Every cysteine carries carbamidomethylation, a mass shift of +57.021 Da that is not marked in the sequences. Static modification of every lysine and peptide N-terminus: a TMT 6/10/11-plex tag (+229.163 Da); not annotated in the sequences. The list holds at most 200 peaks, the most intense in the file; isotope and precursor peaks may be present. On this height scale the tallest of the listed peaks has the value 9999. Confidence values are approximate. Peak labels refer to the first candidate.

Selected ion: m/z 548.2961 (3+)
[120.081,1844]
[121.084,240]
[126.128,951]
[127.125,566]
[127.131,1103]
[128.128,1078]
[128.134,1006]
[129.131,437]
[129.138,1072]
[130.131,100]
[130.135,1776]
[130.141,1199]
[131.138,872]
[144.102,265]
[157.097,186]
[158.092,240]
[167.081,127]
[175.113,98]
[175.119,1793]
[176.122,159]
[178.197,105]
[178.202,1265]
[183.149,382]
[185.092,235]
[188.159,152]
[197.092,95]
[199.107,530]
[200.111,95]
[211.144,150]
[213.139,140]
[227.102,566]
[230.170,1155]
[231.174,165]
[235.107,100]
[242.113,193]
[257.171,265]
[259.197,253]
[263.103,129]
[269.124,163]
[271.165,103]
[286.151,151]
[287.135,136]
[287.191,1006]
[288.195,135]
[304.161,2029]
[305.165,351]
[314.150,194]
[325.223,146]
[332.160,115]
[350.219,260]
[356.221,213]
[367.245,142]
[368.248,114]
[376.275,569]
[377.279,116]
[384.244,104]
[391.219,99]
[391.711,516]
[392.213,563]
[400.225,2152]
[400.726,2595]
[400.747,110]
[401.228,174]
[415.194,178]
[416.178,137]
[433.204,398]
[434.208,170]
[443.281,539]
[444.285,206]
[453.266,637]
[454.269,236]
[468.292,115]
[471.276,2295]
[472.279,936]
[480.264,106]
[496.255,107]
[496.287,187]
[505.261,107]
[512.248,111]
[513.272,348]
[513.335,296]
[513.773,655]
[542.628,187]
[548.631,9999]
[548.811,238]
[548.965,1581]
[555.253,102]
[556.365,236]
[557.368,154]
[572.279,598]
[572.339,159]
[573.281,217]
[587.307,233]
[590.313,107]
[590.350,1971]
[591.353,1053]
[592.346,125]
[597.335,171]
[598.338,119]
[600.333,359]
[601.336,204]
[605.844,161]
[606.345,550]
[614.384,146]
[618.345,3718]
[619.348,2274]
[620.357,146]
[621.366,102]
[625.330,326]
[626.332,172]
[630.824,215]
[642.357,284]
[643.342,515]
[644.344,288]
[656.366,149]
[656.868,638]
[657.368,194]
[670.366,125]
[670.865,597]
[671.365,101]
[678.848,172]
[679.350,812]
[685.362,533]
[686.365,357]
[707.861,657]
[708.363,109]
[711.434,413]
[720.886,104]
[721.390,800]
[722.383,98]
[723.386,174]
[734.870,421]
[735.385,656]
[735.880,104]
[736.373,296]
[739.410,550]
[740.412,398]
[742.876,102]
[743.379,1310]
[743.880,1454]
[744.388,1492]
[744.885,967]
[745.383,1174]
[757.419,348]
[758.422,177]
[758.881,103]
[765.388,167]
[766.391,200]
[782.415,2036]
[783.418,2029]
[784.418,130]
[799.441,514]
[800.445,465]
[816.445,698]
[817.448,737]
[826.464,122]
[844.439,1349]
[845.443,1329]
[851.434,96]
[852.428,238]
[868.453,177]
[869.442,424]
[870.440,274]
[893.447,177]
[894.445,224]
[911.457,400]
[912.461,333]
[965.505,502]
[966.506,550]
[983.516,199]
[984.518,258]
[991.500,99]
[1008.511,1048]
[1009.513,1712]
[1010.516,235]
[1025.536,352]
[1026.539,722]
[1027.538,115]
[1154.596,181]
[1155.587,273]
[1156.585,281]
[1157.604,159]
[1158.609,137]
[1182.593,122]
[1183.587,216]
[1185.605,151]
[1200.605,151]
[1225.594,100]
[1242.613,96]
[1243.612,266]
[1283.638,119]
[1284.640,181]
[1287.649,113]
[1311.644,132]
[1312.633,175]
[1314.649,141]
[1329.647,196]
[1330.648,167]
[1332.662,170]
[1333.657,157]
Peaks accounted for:
175.119	y1
304.161	y2
433.204	y3
799.441	y6
400.225	y6++
1025.536	y8
513.272	y8++
678.848	y11++
287.191	b1
384.244	b2
471.276	b3
618.345	b4
844.439	b6
605.844	b9++
670.366	b10++
158.092	y1-NH3
286.151	y2-H2O
287.135	y2-NH3
415.194	y3-H2O
416.178	y3-NH3
572.279	y4-NH3
685.362	y5-NH3
782.415	y6-NH3
391.219	y6-H2O++
391.711	y6-NH3++
911.457	y7-NH3
1008.511	y8-NH3
1154.596	y9-H2O
1155.587	y9-NH3
1242.613	y10-NH3
453.266	b3-H2O
600.333	b4-H2O
597.335	b9-NH3++
259.197	a1
443.281	a3
590.350	a4
816.445	a6
157.097	internal PS-CO
167.081	internal PS-H2O
183.149	internal PL-CO
185.092	internal PS
199.107	internal PE-CO
211.144	internal PL
227.102	internal PE
235.107	internal SF
314.150	internal PSF-H2O
332.160	internal PSF
367.245	internal PLR
496.287	internal EPLR
625.330	internal PLREE
722.383	internal PEPLRE
120.081	imm. F
230.170	cleaved tag
126.128	reporter
127.125	reporter
127.131	reporter
128.128	reporter
128.134	reporter
129.131	reporter
129.138	reporter
130.131	reporter
130.135	reporter
130.141	reporter
131.138	reporter
121.084	imm. F isotope
176.122	y1 isotope
200.111	internal PE-CO isotope
231.174	cleaved tag isotope
288.195	b1 isotope
305.165	y2 isotope
434.208	y3 isotope
444.285	a3 isotope
454.269	b3-H2O isotope
472.279	b3 isotope
573.281	y4-NH3 isotope
591.353	a4 isotope
601.336	b4-H2O isotope
619.348	b4 isotope
620.357	b4 2nd isotope
626.332	internal PLREE isotope
686.365	y5-NH3 isotope
783.418	y6-NH3 isotope
784.418	y6-NH3 2nd isotope
800.445	y6 isotope
817.448	a6 isotope
845.443	b6 isotope
912.461	y7-NH3 isotope
1156.585	y9-NH3 isotope
Match: GPSFPEPLREER 0.99
Modified residues: only the fixed ones; Elemental formula: C70[13C]4H116N19[15N]O22; Calculated monoisotopic mass: 1641.8678 Da; Matched intensity: 54%; Backbone bonds with an ion: 8 of 11; Order taken from the database: P5-E6, P7-R9

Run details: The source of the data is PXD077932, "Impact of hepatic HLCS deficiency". The sample derives from Mus musculus. Sample details: run type: fraction series; material: liver; genotype: Hlcs floxed; time: 24 h fasted; tmt mix: eGFP-injected control and iCre-injected Hlcs liver knockout; fraction: 16. The sample was digested using trypsin. MS instrument: Orbitrap Fusion Lumos | fragmentation: HCD.